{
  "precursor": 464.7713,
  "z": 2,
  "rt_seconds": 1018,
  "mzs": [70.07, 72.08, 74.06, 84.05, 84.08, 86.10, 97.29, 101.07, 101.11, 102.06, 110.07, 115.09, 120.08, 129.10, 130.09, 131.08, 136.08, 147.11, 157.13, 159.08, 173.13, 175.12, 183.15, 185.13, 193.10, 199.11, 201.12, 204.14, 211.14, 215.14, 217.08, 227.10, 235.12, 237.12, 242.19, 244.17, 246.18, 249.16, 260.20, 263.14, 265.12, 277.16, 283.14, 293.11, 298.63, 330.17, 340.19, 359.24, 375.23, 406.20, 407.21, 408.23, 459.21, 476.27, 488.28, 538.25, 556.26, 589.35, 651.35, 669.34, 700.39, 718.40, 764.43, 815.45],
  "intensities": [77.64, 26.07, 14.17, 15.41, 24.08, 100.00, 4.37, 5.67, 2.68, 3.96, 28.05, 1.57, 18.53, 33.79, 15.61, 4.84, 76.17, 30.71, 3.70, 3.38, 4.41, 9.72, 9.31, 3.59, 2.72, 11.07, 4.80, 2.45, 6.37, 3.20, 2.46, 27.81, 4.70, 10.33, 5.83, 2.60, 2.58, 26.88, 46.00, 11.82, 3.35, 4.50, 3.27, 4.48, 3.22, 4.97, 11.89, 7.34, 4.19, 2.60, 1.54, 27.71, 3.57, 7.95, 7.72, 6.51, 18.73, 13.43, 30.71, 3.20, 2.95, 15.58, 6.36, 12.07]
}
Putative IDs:
  LPEITDLK: firm, 99%
Calculated mass: 927.5277 Da | Precursor error: +0.4 ppm | Backbone bonds with an ion: 7 of 7 | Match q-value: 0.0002 | Source protein: Spectrin alpha chain, erythrocytic 1 (SPTA1, P02549) | Residues: 1985-1992 | Neutral mass: 927.528 Da
Explained peaks: 70.07: Imm-P | 74.06: Imm-T | 84.05: Imm-E-H2O | 84.08: Imm-K-NH3 | 86.10: Imm-L/I | 101.11: Imm-K | 102.06: Imm-E | 129.10: y1-H2O | 130.09: y1-NH3 | 147.11: y1 | 183.15: a2 | 199.11: int PE-CO | 211.14: b2 | 215.14: int IT | 217.08: int TD | 227.10: int PE | 242.19: y2-H2O | 260.20: y2 | 330.17: int ITD | 340.19: b3 | 375.23: y3 | 408.23: y7^2 | 459.21: int EITD | 476.27: y4 | 556.26: int PEITD | 589.35: y5 | 669.34: b6 | 700.39: y6-H2O | 718.40: y6 | 815.45: y7

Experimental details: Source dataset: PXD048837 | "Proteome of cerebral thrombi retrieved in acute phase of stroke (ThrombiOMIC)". The sample originates from Homo sapiens. Conditions of this sample: material: cerebral thrombus; clinical group: acute ischemic stroke with large vessel occlusion; treatment: mechanical thrombectomy; extract: gel portion 130-40 kDa, in-gel tryptic digest. Protease: trypsin. Fragmentation by HCD; spectra measured on Q Exactive.